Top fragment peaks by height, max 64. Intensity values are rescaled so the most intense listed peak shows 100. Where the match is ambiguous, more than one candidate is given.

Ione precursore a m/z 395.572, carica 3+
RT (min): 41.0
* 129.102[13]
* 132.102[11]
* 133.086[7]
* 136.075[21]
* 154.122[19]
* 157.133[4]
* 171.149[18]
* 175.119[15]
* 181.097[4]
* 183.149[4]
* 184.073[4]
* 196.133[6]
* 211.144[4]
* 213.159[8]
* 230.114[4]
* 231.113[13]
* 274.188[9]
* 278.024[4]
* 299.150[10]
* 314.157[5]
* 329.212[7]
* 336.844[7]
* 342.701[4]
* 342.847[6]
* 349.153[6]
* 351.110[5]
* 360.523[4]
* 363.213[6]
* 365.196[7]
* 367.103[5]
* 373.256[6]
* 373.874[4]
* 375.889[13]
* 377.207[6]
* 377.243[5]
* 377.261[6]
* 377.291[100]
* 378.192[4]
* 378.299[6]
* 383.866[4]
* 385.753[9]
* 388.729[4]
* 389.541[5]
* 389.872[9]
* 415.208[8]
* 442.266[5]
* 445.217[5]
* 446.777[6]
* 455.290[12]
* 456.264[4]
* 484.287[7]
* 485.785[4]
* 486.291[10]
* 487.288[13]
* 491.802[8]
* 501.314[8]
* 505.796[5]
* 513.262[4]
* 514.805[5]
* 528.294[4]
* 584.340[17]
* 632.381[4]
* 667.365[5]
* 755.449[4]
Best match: [Gln->pyro-Glu]-QFRLRQVVR
How sure: 0.99
Modifications: cyclisation to pyroglutamate on the N-terminus; Formula: C53H89N19O12; Theoretical neutral mass: 1183.6938 Da; Explained intensity: 22%; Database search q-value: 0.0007; Source protein: RUN domain-containing protein 1 (RUNDC1, Q96C34); Protein's organism: Homo sapiens; Order not fixed by the main ion series: Q1-R3
Assignments:
ion	m/z
y1	175.119
a2	231.113
y2	274.188
y5(2+)	329.212
b5(2+)	342.701
y3	373.256
y6-NH3(2+)	377.243
y6(2+)	385.753
b3	415.208
y7-NH3(2+)	455.290
b7(2+)	456.264
y4-NH3	484.287
y4	501.314
b8(2+)	505.796
b4	528.294
b5-NH3	667.365

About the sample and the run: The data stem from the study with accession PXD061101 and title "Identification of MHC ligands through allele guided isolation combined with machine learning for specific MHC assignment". The sample material stems from Homo sapiens. Recorded for this sample: strain: LP-1; material: cell line MHC class I immunopeptides; extract: 50% acetonitrile C18 elution. Digestion protocol: none (no protease). The measurements used Q Exactive as the mass spectrometer and HCD for fragmentation.